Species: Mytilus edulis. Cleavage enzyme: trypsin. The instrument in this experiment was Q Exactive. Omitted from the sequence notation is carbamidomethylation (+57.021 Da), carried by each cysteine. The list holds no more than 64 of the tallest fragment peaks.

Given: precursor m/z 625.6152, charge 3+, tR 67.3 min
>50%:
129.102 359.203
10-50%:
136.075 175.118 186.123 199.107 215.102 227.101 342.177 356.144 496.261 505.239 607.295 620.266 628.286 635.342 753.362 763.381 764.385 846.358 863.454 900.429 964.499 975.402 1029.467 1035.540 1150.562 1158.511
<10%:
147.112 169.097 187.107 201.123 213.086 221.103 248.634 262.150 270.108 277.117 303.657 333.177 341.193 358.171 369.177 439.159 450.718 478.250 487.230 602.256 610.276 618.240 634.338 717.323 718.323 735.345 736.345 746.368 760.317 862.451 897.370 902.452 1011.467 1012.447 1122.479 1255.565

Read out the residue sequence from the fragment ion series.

A neutral mass of 1873.824 Da follows from the precursor at m/z 625.6152 with charge 3+.

y series, C-terminal residue first, counted from water plus a proton (19.018):
y1 175.118: +156.100 = R
y2 262.150: +87.032 = S
y3 359.203: +97.053 = P
y4 496.261: +137.058 = H
y6 753.362: +257.101 = tentatively A + W, or C(+57.02) + P, or E + Q, order unknown
y7 900.429: +147.067 = F
y8 1029.467: +129.038 = E
y9 1158.511: +129.044 = E
y10 1255.565: +97.054 = P
Spacing between the final y ion and MH+: 619.27 = a stretch of undetermined residues

The b ladder begins at 1.007 (a proton) and is read from the N-terminus:
b? 358.171: +357.164 = a stretch of undetermined residues
b? 505.239: +147.068 = F
b? 620.266: +115.027 = D
b? 717.323: +97.057 = P
b? 846.358: +129.035 = E
b? 975.402: +129.044 = E
b? 1122.479: +147.077 = F

Putting the steps together: (357.164 Da)FDPEEF(257.101 Da)HPSR. This is not a full sequence.

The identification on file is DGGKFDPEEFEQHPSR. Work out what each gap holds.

- DGGK: calculated 357.165, observed 357.164
- EQ: calculated 257.101, observed 257.101
Its calculated mass is 1873.823 Da, and the precursor gives 1873.824.

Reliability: 99%
Peak labels: {"175.118": "y1", "186.123": "int. GK", "199.107": "int. PE-28", "213.086": "int. DP", "227.101": "int. PE", "248.634": "y4^2", "262.150": "y2", "277.117": "int. EF", "303.657": "y5-18^2", "341.193": "y3-18", "342.177": "y3-17", "356.144": "int. PEE", "358.171": "b4", "359.203": "y3", "450.718": "y7^2", "478.250": "y4-18", "487.230": "b5-18", "496.261": "y4", "505.239": "b5", "602.256": "b6-18", "607.295": "y5-17", "620.266": "b6", "628.286": "y10^2", "717.323": "b7", "735.345": "y6-18", "753.362": "y6", "760.317": "int. PEEFEQ", "846.358": "b8", "900.429": "y7", "975.402": "b9", "1011.467": "y8-18", "1012.447": "y8-17", "1029.467": "y8", "1122.479": "b10", "1158.511": "y9", "1255.565": "y10"}
Probable co-eluting peptide: VDATVETSLGEK [z=2] - y1 147.112, b2 215.102, y3 333.177, y6 634.338, y7 763.381, y8 862.451